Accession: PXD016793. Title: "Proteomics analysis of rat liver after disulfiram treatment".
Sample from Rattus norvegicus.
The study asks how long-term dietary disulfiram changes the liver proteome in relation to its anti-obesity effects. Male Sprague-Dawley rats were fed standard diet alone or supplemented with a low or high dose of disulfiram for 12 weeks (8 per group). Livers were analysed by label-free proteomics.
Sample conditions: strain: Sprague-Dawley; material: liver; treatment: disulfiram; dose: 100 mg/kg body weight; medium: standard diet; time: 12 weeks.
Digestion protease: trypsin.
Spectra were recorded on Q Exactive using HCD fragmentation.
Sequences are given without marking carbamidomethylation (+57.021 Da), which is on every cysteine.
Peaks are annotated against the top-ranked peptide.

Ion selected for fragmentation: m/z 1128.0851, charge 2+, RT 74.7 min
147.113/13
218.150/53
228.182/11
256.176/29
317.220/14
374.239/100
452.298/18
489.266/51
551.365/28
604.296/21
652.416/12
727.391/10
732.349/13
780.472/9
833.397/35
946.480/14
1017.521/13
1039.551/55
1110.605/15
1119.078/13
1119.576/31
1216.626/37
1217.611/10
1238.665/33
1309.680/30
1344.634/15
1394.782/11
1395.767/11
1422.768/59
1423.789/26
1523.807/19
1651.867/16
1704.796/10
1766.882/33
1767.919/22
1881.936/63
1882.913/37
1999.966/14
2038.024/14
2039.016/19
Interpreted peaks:
m/z 374.24: y4
m/z 1881.94: b18
m/z 1422.77: b14
m/z 1039.55: b10
m/z 218.15: y2
m/z 489.27: y5
m/z 1216.63: y12
m/z 833.40: y8
m/z 1238.67: b12
m/z 1766.88: b17
m/z 1119.58: parent-NH3 2+
m/z 1309.68: b13
m/z 256.18: b2
m/z 551.37: b5
m/z 604.30: y6
m/z 2039.02: b20 13C
m/z 1523.81: b15
m/z 452.30: b4
m/z 1651.87: b16
m/z 1110.61: b11
m/z 317.22: y3
m/z 946.48: y9
m/z 1999.97: y20
m/z 2038.02: b20
m/z 732.35: y7
m/z 1119.08: parent-H2O 2+
m/z 1017.52: y10
m/z 147.11: y1
m/z 652.42: b6
m/z 1394.78: a14
m/z 228.18: a2
m/z 1704.80: y17
m/z 780.47: b7
Best candidate: RVPVVTQGSDAQALTQDDGVAK
How sure: 99%
Other candidates: none found
PTMs: none
Elemental formula: C94H159N29O35
Theoretical neutral mass: 2254.1553 Da
Mass error: +0.1 ppm
Intensity explained: 87%
Bonds covered: 17 of 21
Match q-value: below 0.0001
Measured neutral mass: 2254.156 Da
Order not shown by the fragments: R1-V2, P3-V4, G8-D10